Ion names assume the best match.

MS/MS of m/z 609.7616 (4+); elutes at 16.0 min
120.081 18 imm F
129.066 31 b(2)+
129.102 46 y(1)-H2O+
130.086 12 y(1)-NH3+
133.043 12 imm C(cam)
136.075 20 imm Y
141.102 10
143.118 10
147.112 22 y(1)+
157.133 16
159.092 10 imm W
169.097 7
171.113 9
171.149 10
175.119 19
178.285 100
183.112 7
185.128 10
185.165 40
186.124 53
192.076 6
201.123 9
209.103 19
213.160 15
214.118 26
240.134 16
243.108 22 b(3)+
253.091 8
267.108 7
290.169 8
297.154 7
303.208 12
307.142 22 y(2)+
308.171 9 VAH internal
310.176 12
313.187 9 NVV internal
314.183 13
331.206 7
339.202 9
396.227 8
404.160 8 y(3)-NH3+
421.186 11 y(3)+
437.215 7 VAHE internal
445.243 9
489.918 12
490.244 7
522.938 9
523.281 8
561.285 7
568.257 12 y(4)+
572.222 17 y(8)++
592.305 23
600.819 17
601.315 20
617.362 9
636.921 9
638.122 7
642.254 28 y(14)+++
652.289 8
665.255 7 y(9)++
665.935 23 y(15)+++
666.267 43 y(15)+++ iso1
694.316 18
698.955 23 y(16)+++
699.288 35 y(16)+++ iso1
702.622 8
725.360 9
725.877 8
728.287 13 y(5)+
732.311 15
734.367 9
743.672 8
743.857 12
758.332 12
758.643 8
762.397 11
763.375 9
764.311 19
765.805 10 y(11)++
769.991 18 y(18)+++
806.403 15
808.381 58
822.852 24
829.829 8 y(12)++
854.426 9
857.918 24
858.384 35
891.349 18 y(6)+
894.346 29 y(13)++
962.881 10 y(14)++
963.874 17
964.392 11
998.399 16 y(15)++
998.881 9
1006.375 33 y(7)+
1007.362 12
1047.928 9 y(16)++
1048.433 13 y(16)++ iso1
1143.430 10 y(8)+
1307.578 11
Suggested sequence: GANVVAHEQNSWHDYC(+57.02)FNC(+57.02)K - confident, 99%
Elemental formula: C104H146N32O33S2 | Monoisotopic mass: 2435.0171 Da | Intensity explained: 39% | Bonds covered: 17 of 19 | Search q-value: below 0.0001 | Source protein: Four and a half LIM domains 4 (Fhl4, Q8CDC8) | Species: Mus musculus | Neutral mass: 2435.017 Da

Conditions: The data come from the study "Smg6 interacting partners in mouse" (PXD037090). The sample material stems from Mus musculus. The study asks how the NMD endonuclease SMG6 acts in male germ cells and whether it links to the chromatoid body and the piRNA pathway. Testis lysates from adult mice were immunoprecipitated with anti-SMG6, anti-SMG7 or rabbit IgG control, and the bound proteins were identified by mass spectrometry. Experimental condition: material: chromatoid body from testis; genotype: control (Smg6 floxed, Ngn3-Cre negative); extract: DDX4 immunoprecipitation (chromatoid body isolation). The digestion used trypsin. Fragmentation: HCD; instrument: LTQ Orbitrap Elite.